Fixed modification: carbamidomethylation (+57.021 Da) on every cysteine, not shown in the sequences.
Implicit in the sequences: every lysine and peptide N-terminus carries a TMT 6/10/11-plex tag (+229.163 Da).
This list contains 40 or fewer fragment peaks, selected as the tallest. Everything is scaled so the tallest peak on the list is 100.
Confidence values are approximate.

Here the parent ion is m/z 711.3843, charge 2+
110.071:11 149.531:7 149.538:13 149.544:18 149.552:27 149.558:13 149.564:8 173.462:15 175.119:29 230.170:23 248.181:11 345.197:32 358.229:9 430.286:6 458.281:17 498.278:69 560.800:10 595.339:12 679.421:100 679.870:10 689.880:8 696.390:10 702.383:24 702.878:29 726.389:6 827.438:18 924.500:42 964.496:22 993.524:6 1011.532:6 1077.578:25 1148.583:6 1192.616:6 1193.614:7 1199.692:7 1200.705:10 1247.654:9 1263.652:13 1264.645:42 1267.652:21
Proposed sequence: DLHTLDSHVR
Confidence: high, 90%
Not ruled out: none
Modified residues: only the fixed ones
Elemental formula: C58[13C]4H101N18[15N]O19
Monoisotopic mass: 1420.7626 Da
Mass error: -6.0 ppm
Bond coverage: 8 of 9
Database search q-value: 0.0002
Protein match: E3 ubiquitin-protein ligase UBR4 (UBR4, Q5T4S7)
Observed mass: 1420.754 Da
Order taken from the database: L5-D6
Fragment assignments: H immonium (110.071) | y(1) (175.119) | cleaved tag (230.170) | b(1) (345.197) | a(2) (430.286) | b(2) (458.281) | y(4) (498.278) | b(3) (595.339) | b(4) (696.390) | parent-H2O 2+ (702.383) | parent-NH3 2+ (702.878) | y(6) (726.389) | y(7) (827.438) | b(6) (924.500) | y(8) (964.496) | b(7)-H2O (993.524) | b(7) (1011.532) | y(9) (1077.578) | b(8) (1148.583) | b(9) (1247.654)

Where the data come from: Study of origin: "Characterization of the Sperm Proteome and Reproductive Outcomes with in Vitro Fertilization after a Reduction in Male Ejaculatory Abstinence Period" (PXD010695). The biological material was derived from Homo sapiens. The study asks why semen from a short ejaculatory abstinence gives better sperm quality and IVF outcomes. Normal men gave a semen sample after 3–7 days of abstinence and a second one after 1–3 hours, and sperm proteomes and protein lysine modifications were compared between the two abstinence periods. Conditions of this sample: material: sperm from semen; clinical group: normal. The digesting enzyme was trypsin. Run on Orbitrap Fusion, fragmented with HCD.